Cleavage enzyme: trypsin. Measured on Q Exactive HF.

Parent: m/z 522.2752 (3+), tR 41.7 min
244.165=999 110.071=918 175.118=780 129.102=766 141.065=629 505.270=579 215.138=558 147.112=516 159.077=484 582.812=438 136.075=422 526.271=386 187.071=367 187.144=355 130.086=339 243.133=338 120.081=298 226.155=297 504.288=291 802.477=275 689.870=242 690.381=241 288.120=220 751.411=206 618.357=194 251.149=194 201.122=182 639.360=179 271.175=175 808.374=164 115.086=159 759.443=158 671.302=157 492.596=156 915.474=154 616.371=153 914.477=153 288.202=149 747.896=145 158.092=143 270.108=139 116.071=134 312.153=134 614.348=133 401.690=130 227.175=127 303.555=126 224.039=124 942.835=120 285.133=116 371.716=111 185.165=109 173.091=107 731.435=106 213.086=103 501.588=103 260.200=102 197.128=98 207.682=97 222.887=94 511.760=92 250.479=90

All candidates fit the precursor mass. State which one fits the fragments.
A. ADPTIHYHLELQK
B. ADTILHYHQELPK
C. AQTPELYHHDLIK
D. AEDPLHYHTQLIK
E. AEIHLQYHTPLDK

Pick B, ADTILHYHQELPK.

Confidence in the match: 99%
Fragment annotation: 110.071 is imm(H) | 129.102 is y1-H2O | 130.086 is y1-NH3 | 136.075 is imm(Y) | 147.112 is y1 | 159.077 is a2 | 187.071 is b2 | 226.155 is y2-H2O | 244.165 is y2 | 270.108 is b3-H2O | 288.120 is b3 | 526.271 is y8^2+ | 582.812 is y9^2+ | 614.348 is y5 | 639.360 is y10^2+ | 689.870 is y11^2+ | 751.411 is y6 | 914.477 is y7 | 915.474 is y7 iso1